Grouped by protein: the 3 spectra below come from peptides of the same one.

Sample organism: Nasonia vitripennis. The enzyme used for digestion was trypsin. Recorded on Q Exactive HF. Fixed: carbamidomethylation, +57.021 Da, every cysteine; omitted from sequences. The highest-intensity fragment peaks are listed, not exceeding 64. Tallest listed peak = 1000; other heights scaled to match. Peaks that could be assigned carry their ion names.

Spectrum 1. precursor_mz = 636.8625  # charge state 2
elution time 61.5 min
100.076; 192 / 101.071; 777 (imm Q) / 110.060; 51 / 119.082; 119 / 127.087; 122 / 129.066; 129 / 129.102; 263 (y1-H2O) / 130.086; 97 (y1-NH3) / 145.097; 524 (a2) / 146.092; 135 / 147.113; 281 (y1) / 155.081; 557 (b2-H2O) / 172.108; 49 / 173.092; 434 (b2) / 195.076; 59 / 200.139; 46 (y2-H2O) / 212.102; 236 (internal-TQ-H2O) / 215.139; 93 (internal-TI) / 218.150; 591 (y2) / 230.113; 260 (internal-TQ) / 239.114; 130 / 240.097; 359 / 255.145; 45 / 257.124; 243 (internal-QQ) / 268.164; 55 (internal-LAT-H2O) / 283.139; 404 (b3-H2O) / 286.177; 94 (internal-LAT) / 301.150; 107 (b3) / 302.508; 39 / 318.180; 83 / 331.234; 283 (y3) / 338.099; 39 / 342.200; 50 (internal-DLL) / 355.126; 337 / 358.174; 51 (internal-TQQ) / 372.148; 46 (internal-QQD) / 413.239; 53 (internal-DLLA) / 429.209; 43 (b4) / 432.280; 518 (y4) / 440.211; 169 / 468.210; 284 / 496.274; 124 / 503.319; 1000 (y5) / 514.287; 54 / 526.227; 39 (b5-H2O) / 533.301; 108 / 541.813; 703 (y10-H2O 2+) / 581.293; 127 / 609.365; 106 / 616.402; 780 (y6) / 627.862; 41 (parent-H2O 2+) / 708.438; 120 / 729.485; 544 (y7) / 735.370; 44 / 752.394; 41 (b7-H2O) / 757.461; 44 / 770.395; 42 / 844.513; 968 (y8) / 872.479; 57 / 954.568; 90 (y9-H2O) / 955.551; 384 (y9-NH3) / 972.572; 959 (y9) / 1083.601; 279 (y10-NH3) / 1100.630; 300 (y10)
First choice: ATQQDLLATIAK (prob. 0.99)

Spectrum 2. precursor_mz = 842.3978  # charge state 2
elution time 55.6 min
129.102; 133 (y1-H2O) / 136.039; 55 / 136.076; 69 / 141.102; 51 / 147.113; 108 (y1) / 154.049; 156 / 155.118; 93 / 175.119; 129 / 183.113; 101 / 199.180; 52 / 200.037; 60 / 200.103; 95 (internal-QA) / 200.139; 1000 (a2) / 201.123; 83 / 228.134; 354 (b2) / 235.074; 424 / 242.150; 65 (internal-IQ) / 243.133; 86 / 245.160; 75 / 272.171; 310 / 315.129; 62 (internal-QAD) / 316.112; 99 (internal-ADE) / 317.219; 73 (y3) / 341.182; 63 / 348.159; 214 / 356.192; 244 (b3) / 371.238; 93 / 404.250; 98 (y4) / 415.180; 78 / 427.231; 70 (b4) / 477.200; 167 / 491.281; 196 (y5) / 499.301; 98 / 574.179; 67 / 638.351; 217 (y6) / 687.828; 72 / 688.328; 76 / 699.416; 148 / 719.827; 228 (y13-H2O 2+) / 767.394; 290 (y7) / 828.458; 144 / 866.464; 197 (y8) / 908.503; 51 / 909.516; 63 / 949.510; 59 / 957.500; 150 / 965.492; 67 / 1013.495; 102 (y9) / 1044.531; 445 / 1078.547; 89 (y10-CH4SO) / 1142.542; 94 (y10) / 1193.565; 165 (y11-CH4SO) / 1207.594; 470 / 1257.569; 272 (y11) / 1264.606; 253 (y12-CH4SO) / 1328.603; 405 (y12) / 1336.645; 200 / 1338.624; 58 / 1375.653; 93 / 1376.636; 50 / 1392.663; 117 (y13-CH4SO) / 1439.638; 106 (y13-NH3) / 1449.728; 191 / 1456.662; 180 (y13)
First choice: NIQADEM[+15.9949]VEFSSGLK (prob. 0.99)
Apparently also in the isolation window: SM[+15.9949]LEYSEESIQVPR [z=2] - 175.119 y1, 235.074 b2, 272.171 y2, 348.159 b3, 371.238 y3, 477.200 b4, 499.301 y4, 699.416 y6, 828.458 y7, 957.500 y8, 1044.531 y9, 1207.594 y10, 1336.645 y11, 1449.728 y12

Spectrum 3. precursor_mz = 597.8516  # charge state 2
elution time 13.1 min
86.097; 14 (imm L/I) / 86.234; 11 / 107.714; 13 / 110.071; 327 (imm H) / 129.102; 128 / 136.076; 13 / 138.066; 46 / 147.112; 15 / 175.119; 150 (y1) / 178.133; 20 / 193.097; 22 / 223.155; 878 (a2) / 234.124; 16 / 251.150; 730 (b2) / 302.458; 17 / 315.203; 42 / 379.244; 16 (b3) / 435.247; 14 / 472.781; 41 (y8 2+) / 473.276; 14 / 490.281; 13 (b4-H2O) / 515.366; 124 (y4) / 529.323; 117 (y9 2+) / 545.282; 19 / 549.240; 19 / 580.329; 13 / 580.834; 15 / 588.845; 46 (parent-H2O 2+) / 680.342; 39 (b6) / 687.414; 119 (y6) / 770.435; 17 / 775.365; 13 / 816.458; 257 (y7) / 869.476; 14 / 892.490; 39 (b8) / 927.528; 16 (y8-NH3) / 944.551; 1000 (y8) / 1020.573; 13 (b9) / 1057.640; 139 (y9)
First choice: HIKEGDIVKR (prob. 0.99)

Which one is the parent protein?
ATP synthase subunit alpha (100118763, A0A7M6UW39).

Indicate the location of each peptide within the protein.
NIQADEMVEFSSGLK (82-96), HIKEGDIVKR (117-126), ATQQDLLATIAK (510-521).

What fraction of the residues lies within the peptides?
Sequence coverage: 37/546 residues, 7%.